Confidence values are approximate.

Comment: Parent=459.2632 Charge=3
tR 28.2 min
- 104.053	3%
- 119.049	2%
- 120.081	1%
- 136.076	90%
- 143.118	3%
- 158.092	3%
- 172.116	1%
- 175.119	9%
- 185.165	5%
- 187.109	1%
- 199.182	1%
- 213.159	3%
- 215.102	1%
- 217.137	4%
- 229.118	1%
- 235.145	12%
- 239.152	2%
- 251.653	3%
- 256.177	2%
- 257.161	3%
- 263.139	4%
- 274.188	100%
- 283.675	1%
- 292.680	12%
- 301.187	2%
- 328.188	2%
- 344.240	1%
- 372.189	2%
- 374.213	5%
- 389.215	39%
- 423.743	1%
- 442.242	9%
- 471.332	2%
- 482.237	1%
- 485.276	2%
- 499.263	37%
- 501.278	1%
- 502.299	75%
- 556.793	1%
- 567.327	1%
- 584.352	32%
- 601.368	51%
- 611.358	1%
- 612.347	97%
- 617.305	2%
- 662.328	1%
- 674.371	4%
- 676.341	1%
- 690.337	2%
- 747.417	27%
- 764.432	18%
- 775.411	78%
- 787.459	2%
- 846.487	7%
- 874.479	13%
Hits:
1. VRADGLYVLDVR	99%
PTMs: none
Chemical formula: C61H102N18O18
Monoisotopic mass: 1374.7619 Da
Mass error: +4.2 ppm
Species: Methanococcus maripaludis
Measured neutral mass: 1374.768 Da
Residues the ladder does not order: V1-R2, A3-D4
Identified fragments: 274.188 y2 | 612.347 b6 | 136.076 immonium Y | 775.411 b7 | 502.299 y4 | 601.368 y5 | 389.215 y3 | 499.263 b5 | 584.352 a6 | 747.417 a7 | 764.432 y6 | 874.479 b8 | 235.145 int(YV-28) | 175.119 y1 | 442.242 b4 | 846.487 a8 | 185.165 int(VL-28) | 263.139 int(YV) | 251.653 y4^2+ | 257.161 y2-17 | 158.092 y1-17 | 213.159 int(VL) | 372.189 y3-17 | 239.152 b2-17 | 485.276 y4-17 | 301.187 y5^2+ | 256.177 b2 | 328.188 int(VLD) | 229.118 int(LD) | 120.081 b2-17^2+ | 187.109 int(DV-28) | 215.102 int(DV) | 482.237 b5-17

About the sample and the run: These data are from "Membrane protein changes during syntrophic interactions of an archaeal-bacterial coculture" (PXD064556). Organisms in this study: Nitratidesulfovibrio vulgaris str. Hildenborough and Methanococcus maripaludis S2. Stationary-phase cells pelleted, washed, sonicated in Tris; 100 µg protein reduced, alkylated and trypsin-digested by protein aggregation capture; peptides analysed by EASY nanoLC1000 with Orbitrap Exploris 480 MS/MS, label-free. The sample: treatment: monoculture; material: whole cells; medium: CCMA medium, anaerobic, 37 °C; time: stationary phase. Protein cleavage by trypsin. The fragmentation method was HCD, and the measurements were made on Orbitrap Exploris 480.